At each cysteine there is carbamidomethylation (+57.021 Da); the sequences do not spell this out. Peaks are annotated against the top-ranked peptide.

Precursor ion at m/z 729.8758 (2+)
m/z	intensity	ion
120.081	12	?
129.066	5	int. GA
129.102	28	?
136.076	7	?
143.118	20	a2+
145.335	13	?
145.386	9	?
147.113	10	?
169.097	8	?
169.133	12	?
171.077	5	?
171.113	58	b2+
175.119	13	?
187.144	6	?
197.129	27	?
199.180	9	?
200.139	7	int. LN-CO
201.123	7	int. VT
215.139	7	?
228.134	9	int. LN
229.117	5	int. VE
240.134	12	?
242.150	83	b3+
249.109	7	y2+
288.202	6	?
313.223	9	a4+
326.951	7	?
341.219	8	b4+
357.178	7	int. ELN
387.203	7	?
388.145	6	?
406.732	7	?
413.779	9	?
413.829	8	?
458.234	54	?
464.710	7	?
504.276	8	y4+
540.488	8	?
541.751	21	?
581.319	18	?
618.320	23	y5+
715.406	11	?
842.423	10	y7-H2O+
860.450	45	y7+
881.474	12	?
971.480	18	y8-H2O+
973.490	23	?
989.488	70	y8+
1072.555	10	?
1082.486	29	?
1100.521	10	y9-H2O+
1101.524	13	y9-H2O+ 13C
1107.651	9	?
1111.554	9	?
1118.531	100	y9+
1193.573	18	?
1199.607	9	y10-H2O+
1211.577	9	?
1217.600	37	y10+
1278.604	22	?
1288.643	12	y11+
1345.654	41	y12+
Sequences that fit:
1. IGAVEEELNRVTE (almost certain)
Modified residues: none | Formula: C61H103N17O24 | Error: +0.6 ppm | Share of listed intensity explained: 56% | Source protein: Kinesin-like protein KIF11 (KIF11, P52732) | Neutral mass: 1457.737 Da | Cleavage: one end was not made by the enzyme | Stretches of unproven order: E7-L8, R10-V11, T12-E13

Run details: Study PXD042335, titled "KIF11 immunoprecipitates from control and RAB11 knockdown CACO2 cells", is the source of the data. The sample is from Homo sapiens. Sample conditions: strain: Caco2; material: cell lysate immunoprecipitate; genotype: RAB11 knockdown; treatment: anti-KIF11 immunoprecipitation. Peptides were generated by digestion with trypsin. Fragmentation: HCD; instrument: Q Exactive HF.